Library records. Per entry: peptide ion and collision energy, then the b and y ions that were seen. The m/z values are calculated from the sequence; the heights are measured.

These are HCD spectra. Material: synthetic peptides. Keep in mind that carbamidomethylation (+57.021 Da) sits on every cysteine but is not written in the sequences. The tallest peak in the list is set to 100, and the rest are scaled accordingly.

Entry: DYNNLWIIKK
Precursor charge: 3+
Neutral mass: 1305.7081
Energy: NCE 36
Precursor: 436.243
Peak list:
147.113;57 y1
194.650;3 y3(2+)
251.192;7 y4(2+)
275.208;100 y2
279.098;19 b2
344.231;4 y5(2+)
388.292;71 y3
393.140;8 b3
400.773;2 y6(2+)
501.376;69 y4
507.183;12 b4
514.816;2 y8(2+)
620.267;8 b5
687.455;60 y5
800.539;19 y6
914.582;5 y7

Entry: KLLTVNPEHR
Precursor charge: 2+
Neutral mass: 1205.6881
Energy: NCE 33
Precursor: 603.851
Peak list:
175.119;24 y1
242.186;13 b2
312.178;34 y2
355.270;18 b3
426.720;5 y7(2+)
456.318;6 b4
483.262;14 y8(2+)
538.273;50 y4
539.804;3 y9(2+)
555.386;8 b5
652.316;53 y5
669.429;4 b6
751.385;44 y6
852.432;77 y7
895.525;7 b8
965.516;100 y8
1078.600;39 y9

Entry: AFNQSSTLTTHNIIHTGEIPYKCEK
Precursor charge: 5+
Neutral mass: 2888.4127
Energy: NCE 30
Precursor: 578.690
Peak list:
147.113;12 y1
219.113;59 b2
333.156;8 b3
412.702;40 y6(2+)
436.186;10 y3
454.555;9 y11(3+)
461.214;4 b4
469.244;27 y7(2+)
492.250;4 y12(3+)
562.276;13 y9(2+)
564.281;19 y4
567.959;6 y14(3+)
612.800;22 y10(2+)
613.645;32 y15(3+)
647.328;28 y16(3+)
681.011;63 y17(3+)
681.330;100 y11(2+)
718.705;24 y18(3+)
727.344;17 y5
737.872;9 y12(2+)
781.398;31 y20(3+)
794.414;13 y13(2+)
810.409;62 y21(3+)
824.397;66 y6
851.435;18 y14(2+)
919.965;12 y15(2+)
937.481;11 y7
970.488;9 y16(2+)
1021.012;15 y17(2+)
1123.545;7 y9
1224.593;7 y10

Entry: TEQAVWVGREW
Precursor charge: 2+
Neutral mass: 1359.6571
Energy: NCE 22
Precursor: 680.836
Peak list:
205.097;5 y1
231.098;12 b2
334.140;3 y2
359.156;17 b3
416.709;1 y6(2+)
430.193;33 b4
490.241;6 y3
514.270;2 b9(2+)
529.262;35 b5
547.262;48 y4
565.791;16 y9(2+)
578.791;5 b10(2+)
630.312;1 y10(2+)
646.331;33 y5
715.341;14 b6
814.409;13 b7
832.410;100 y6
871.431;2 b8
931.478;27 y7
1002.516;22 y8
1027.532;7 b9
1130.574;13 y9
1156.575;8 b10

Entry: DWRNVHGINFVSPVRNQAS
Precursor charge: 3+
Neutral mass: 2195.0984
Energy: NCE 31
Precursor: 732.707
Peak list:
106.050;2 y1
177.087;2 y2
302.114;1 b2
336.167;1 b5(2+)
386.209;8 y7(2+)
404.696;24 b6(2+)
429.725;2 y8(2+)
433.207;90 b7(2+)
458.215;3 b3
489.749;38 b8(2+)
546.770;100 b9(2+)
572.258;4 b4
575.290;4 y5
620.305;57 b10(2+)
666.357;3 y12(2+)
669.839;13 b11(2+)
671.326;15 b5
674.358;9 y6
713.355;6 b12(2+)
763.397;2 y14(2+)
771.411;40 y7
808.385;16 b6
811.415;1 b14(2+)
858.443;71 y8
865.406;6 b7
889.466;1 b15(2+)
946.487;1 b16(2+)
948.003;1 y17(2+)
957.511;26 y9
978.490;5 b8
1010.517;1 b17(2+)
1046.035;1 b18(2+)
1092.533;2 b9
1104.580;10 y10
1218.623;15 y11
1239.602;1 b10
1331.707;1 y12
1338.670;1 b11
1388.728;4 y13

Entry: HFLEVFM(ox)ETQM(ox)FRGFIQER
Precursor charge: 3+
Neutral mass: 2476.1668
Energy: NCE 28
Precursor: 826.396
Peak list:
175.119;19 y1
285.135;100 b2
398.219;15 b3
527.261;19 b4
626.330;16 b5
714.856;11 y11(2+)
852.895;4 y13(2+)
926.429;28 y14(2+)
975.964;21 y15(2+)
1040.485;30 y16(2+)
1097.027;79 y17(2+)
1170.561;28 y18(2+)